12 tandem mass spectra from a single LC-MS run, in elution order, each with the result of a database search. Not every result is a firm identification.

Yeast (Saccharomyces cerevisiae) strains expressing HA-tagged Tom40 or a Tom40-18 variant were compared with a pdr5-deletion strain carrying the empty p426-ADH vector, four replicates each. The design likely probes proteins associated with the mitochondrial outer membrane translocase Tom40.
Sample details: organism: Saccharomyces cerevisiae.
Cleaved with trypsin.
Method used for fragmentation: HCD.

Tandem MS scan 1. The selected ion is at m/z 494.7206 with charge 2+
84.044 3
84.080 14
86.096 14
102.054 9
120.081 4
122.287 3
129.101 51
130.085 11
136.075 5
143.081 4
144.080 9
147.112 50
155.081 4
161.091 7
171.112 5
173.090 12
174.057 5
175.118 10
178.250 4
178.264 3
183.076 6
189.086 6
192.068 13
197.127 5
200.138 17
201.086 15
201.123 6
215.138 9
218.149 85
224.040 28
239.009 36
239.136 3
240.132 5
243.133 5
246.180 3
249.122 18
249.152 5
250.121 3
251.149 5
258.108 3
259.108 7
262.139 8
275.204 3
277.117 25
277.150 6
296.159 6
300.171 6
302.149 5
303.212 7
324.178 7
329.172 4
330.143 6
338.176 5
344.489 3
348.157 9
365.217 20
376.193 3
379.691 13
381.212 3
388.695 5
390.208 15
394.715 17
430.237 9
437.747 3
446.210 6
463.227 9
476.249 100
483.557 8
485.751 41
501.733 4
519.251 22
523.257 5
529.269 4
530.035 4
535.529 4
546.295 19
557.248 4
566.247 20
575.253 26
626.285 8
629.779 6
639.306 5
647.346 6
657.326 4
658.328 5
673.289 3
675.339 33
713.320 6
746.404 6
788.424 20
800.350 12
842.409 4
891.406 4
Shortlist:
  STSSYSSGGR [0.90]
Theoretical neutral mass: 987.4258 Da
Share of listed intensity explained: 7%
Bonds covered: 6 of 9
Precursor neutral mass: 987.427 Da
Fragment ions:
- 136.075: Imm-Y
- 161.091: a_2+
- 175.118: y_1+
- 189.086: b_2+
- 258.108: b_3-H2O+
- 348.157: y_7-H2O++
- 376.193: y_4+
- 463.227: y_5+
- 626.285: y_6+
- 713.320: y_7+
- 800.350: y_8+

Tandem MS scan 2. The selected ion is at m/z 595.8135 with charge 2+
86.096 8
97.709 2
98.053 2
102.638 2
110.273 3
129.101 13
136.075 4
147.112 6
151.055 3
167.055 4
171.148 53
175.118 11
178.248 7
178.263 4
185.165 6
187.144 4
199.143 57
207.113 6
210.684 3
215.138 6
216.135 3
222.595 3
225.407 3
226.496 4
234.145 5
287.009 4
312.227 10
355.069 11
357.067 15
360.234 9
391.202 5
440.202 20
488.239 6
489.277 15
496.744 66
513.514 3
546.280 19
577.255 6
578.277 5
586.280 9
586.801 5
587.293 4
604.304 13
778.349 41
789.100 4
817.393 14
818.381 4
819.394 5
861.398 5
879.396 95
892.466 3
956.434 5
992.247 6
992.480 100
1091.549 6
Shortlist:
  VVITC[+71.0371]DEGKR [0.90]
Precursor neutral mass: 1189.612 Da
Fragment ions:
- 86.096: Imm-L/I
- 171.148: a_2+
- 175.118: y_1+
- 187.144: int IT-CO
- 199.143: b_2+
- 215.138: int IT
- 312.227: b_3+
- 360.234: y_3+
- 440.202: y_7++
- 489.277: y_4+
- 496.744: y_8++
- 546.280: y_9++
- 586.801: precursor-H2O++
- 587.293: precursor-NH3++
- 604.304: y_5+
- 778.349: y_6+
- 879.396: y_7+
- 992.480: y_8+
- 1091.549: y_9+

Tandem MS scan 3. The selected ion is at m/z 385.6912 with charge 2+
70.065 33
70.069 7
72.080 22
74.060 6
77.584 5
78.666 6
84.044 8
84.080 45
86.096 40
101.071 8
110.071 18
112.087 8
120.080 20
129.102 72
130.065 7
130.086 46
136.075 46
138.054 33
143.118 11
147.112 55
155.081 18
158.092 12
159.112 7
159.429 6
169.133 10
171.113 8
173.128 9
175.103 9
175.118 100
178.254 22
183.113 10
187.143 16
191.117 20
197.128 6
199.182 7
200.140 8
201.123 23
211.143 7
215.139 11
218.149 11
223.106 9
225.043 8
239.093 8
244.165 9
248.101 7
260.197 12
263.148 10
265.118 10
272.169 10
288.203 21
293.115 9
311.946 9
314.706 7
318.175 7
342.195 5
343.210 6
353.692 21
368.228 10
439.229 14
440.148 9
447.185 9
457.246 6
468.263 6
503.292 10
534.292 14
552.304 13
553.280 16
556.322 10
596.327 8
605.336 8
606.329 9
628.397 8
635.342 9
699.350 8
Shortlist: unassigned
Precursor neutral mass: 769.368 Da

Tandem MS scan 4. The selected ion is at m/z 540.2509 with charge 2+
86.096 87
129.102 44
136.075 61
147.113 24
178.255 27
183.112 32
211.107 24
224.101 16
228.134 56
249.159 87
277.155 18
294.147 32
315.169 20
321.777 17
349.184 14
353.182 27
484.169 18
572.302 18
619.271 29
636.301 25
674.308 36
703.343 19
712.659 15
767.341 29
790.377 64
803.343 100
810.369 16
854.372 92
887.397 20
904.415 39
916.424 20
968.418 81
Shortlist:
  YLENC[+71.0371]NPR [0.90]
Precursor neutral mass: 1078.487 Da
Fragment ions:
- 86.096: Imm-L/I
- 136.075: Imm-Y
- 249.159: a_2+
- 277.155: b_2+
- 674.308: y_5+
- 803.343: y_6+
- 916.424: y_7+

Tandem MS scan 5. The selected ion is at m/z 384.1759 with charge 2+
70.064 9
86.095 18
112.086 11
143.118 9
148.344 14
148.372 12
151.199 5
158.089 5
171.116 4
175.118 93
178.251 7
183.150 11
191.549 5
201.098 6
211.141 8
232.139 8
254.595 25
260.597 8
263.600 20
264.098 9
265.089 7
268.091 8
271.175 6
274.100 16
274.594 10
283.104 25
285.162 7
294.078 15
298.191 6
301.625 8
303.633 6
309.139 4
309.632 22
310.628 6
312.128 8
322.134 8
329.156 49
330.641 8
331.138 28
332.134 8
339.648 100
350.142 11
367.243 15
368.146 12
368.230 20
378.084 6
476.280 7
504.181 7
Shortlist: no peptide assigned
Precursor neutral mass: 766.337 Da

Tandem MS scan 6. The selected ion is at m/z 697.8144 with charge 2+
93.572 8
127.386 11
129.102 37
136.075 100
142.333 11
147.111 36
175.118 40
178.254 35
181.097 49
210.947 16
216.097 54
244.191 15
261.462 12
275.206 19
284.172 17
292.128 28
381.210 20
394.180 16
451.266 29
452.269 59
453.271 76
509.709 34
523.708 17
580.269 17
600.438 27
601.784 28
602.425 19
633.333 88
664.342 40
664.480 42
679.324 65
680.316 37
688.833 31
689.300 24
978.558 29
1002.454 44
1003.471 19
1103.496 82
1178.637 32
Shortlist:
  YQTTNENYSFK [0.80]
Precursor neutral mass: 1393.614 Da
Fragment ions:
- 129.102: y_1-H2O+
- 136.075: Imm-Y
- 147.111: y_1+
- 292.128: b_2+
- 381.210: y_3+
- 394.180: y_6++
- 689.300: precursor-NH3++
- 1002.454: y_8+
- 1103.496: y_9+

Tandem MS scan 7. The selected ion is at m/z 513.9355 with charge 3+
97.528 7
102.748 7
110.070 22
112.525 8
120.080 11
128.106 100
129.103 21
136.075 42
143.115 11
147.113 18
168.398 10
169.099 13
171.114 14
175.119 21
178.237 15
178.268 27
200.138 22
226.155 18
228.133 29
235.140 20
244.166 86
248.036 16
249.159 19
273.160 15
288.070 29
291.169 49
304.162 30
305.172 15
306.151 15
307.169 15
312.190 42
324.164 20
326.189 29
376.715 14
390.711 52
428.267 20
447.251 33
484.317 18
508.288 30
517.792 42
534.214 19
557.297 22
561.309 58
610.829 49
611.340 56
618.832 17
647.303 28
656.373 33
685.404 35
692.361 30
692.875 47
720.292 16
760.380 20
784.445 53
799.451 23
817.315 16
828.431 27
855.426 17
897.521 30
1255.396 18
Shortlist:
  LRFPHELIDDER [0.99]
Theoretical neutral mass: 1538.7841 Da
Share of listed intensity explained: 20%
Bonds covered: 7 of 11
Precursor neutral mass: 1538.785 Da
Fragment ions:
- 110.070: Imm-H
- 120.080: Imm-F
- 175.119: y_1+
- 304.162: y_2+
- 326.189: b_5++
- 390.711: b_6++
- 447.251: b_7++
- 534.214: y_4+
- 561.309: b_9++
- 647.303: y_5+
- 760.380: y_6+

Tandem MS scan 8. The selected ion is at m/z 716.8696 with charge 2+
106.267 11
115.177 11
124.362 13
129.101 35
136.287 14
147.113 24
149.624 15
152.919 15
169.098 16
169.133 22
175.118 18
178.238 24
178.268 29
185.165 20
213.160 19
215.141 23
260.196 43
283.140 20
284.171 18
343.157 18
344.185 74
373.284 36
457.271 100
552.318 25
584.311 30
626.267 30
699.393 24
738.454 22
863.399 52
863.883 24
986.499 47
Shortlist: none found
Precursor neutral mass: 1431.725 Da

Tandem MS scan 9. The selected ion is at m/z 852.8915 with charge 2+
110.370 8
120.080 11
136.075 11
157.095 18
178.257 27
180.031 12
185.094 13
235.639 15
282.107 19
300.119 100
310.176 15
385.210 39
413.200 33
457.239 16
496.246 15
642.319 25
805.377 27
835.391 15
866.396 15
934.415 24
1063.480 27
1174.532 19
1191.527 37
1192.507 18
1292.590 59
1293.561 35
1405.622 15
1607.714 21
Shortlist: no confident match
Precursor neutral mass: 1703.768 Da

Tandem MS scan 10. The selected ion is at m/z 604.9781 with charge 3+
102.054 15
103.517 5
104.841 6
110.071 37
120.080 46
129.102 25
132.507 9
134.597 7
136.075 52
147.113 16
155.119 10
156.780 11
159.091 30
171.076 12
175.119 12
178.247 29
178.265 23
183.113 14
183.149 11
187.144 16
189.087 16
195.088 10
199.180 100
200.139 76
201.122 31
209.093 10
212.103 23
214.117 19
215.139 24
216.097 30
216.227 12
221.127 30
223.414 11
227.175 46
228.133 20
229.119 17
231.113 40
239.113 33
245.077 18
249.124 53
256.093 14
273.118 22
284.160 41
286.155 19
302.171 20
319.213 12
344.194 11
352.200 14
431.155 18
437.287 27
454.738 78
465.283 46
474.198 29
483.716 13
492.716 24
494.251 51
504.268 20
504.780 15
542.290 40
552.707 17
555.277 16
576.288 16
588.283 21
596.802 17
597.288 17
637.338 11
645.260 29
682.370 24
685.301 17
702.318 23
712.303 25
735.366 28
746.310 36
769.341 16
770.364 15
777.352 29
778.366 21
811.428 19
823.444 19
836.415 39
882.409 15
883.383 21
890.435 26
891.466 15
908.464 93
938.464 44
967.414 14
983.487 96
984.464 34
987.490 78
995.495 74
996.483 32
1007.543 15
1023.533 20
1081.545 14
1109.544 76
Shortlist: unassigned
Precursor neutral mass: 1811.912 Da

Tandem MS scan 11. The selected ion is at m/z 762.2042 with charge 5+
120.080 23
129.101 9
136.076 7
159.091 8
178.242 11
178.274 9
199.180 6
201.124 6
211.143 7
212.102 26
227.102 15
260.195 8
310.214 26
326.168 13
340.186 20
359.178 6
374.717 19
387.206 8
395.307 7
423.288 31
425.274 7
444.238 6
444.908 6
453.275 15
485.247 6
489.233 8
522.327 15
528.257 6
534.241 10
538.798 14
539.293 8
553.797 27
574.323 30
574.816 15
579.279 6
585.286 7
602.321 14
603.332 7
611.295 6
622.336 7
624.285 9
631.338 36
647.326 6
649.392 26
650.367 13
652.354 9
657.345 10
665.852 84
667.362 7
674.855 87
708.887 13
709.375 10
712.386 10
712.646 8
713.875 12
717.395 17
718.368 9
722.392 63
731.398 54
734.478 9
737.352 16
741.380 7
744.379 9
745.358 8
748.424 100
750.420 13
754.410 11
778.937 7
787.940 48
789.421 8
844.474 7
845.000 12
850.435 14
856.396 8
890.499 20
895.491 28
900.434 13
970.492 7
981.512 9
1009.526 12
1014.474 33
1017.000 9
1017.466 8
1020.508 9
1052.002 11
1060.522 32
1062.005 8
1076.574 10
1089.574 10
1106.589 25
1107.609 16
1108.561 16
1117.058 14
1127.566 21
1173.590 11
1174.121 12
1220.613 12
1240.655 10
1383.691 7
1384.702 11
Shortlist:
  KPVDLHTVWANSIILSADVNHLYNPNFPEVYLK [0.99]
Theoretical neutral mass: 3805.9832 Da
Share of listed intensity explained: 60%
Bonds covered: 17 of 32
Precursor neutral mass: 3805.985 Da
Fragment ions:
- 120.080: Imm-F
- 129.101: y_1-H2O+
- 136.076: Imm-Y
- 159.091: Imm-W
- 201.124: int TV
- 212.102: int NP
- 227.102: int PE
- 260.195: y_2+
- 326.168: int PEV
- 374.717: y_6++
- 489.233: int PEVY
- 522.327: y_4+
- 528.257: int NHLY
- 538.798: b_9++
- 553.797: y_9++
- 574.323: b_10++
- 602.321: int PEVYL
- 622.336: b_11-H2O++
- 631.338: b_11++
- 665.852: b_12-H2O++
- 674.855: b_12++
- 722.392: b_13-H2O++
- 731.398: b_13++
- 748.424: y_6+
- 778.937: b_14-H2O++
- 787.940: b_14++
- 844.474: b_15++
- 890.499: b_8+
- 895.491: y_7+
- 1009.526: y_8+
- 1017.000: y_17++
- 1052.002: y_18-NH3++
- 1060.522: y_18++
- 1076.574: b_9+
- 1089.574: y_9-NH3+
- 1106.589: y_9+
- 1108.561: y_19-NH3++
- 1117.058: y_19++
- 1173.590: y_20++
- 1220.613: y_10+
- 1383.691: y_11+
- 1384.702: y_11+ M+1

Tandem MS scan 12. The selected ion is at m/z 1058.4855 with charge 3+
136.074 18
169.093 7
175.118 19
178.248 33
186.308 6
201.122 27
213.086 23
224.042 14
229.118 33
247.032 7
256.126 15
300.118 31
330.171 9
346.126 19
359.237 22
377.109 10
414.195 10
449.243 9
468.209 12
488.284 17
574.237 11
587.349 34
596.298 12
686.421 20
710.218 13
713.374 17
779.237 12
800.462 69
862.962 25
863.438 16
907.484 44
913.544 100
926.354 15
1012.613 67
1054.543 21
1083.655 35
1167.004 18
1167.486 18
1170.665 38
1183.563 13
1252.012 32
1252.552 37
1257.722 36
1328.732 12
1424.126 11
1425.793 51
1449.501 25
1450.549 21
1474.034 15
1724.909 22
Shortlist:
  SC[+71.0371]DM[+15.9949]GESFLDNYPDSPASSAVLNVVEALR [0.90]
Precursor neutral mass: 3172.435 Da
Fragment ions:
- 136.074: Imm-Y
- 175.118: y_1+
- 201.122: int LD-CO
- 213.086: int PD
- 229.118: int LD
- 256.126: int SPA
- 300.118: int PDS
- 359.237: y_3+
- 377.109: b_3+
- 414.195: int PASSA
- 468.209: int PDSPA
- 488.284: y_4+
- 587.349: y_5+
- 686.421: y_6+
- 710.218: b_6+
- 779.237: b_7-H2O+
- 800.462: y_7+
- 862.962: y_17++
- 913.544: y_8+
- 1012.613: y_9+
- 1083.655: y_10+
- 1170.665: y_11+
- 1257.722: y_12+
- 1328.732: y_13+
- 1425.793: y_14+
- 1449.501: b_12+
- 1724.909: y_17+